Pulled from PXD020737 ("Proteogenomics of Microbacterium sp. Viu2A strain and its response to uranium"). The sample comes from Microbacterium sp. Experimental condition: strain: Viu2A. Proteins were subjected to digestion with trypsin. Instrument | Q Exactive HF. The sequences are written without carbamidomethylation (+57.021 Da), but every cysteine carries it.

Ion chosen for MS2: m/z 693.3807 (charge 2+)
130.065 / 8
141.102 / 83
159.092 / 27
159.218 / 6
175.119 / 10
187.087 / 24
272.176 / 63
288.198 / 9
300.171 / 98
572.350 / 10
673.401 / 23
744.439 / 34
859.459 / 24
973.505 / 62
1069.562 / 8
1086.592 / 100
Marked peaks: 175.119 y1+; 288.198 y2+; 572.350 y5+; 673.401 y6+; 744.439 y7+; 859.459 y8+; 973.505 y9+; 1086.592 y10+; 300.171 b2+; 1069.562 y10-NH3+; 272.176 a2+; 159.092 immonium W
Call: LWLNDATGQVLR
Reliability: firm
Alternatives: nothing close
PTMs: none; Elemental formula: C62H100N18O18; Calculated mass: 1384.7463 Da; Share of listed intensity explained: 79%; Bond coverage: 8 of 11; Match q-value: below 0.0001